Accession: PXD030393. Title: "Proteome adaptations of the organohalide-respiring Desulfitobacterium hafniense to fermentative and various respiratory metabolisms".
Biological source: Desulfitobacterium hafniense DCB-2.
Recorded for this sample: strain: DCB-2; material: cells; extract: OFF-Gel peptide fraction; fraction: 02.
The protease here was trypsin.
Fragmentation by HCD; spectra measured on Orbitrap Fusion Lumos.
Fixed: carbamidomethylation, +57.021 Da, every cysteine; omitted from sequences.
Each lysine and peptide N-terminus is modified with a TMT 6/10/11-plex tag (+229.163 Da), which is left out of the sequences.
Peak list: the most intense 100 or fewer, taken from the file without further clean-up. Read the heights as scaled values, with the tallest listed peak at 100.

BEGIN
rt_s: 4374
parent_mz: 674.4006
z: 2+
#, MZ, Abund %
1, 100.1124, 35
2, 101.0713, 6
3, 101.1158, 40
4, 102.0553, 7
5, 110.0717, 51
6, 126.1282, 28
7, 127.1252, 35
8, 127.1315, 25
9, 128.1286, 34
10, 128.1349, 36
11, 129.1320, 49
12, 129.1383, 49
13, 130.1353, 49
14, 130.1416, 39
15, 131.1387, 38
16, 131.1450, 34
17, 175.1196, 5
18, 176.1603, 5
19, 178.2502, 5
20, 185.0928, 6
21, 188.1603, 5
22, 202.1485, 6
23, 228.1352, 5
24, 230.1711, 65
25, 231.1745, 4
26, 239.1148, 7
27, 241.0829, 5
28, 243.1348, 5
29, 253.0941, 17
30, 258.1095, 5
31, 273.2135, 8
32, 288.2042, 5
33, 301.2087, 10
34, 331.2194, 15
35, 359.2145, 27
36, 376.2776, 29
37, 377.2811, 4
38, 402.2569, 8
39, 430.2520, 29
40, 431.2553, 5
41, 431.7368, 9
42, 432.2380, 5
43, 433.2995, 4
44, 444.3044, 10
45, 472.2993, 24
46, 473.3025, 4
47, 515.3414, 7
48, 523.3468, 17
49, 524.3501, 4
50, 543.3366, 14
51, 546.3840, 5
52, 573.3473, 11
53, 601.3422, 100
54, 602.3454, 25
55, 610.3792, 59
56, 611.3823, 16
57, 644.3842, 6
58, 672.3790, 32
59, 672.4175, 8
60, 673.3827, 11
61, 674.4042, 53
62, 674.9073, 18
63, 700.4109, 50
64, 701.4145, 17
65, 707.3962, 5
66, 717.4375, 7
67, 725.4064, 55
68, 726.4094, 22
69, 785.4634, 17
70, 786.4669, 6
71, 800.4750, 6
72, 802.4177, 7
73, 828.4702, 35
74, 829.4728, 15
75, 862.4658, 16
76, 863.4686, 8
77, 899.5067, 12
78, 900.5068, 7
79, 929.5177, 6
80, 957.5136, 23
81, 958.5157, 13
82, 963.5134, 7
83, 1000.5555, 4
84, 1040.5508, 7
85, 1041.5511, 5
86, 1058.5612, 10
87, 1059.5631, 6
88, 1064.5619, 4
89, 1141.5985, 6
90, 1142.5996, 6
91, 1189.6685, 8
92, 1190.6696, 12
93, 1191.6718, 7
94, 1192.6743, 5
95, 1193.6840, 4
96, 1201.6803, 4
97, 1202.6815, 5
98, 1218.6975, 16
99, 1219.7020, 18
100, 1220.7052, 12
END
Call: TINEDLGK
Match confidence: 0.90
Elemental formula: C53[13C]8H104N12[15N]2O19 | Theoretical neutral mass: 1346.7811 Da | Mass error: +4.1 ppm | Explained intensity: 37% | Bond coverage: 5 of 7 | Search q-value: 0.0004 | Source protein: Radical SAM domain protein (Dhaf_3126, B8G088) | Organism: Desulfitobacterium hafniense | Observed mass: 1346.787 Da | Order not shown by the fragments: N3-D5
Marked peaks: 230.1711 [cleaved tag], 674.4042 [precursor++], 129.1320 [reporter], 129.1383 [reporter], 130.1353 [reporter], 130.1416 [reporter], 131.1387 [reporter], 128.1349 [reporter], 127.1252 [reporter], 131.1450 [reporter], 128.1286 [reporter], 376.2776 [y1], 126.1282 [reporter], 127.1315 [reporter], 674.9073 [precursor++ M+1], 331.2194 [b1], 444.3044 [b2], 802.4177 [b5], 102.0553 [immonium E], 644.3842 [y4-NH3], 546.3840 [y3], 1000.5555 [y7-NH3], 377.2811 [y1 M+1], 433.2995 [y2], 231.1745 [cleaved tag M+1]
Probable second peptide in the scan: EIEVQETTHDSFK (3+), giving 472.2993 [b2], 523.3468 [y2], 601.3422 [b3], 610.3792 [y3], 700.4109 [b4], 725.4064 [y4], 828.4702 [b5], 862.4658 [y5], 957.5136 [b6], 963.5134 [y6], 1058.5612 [b7], 1064.5619 [y7]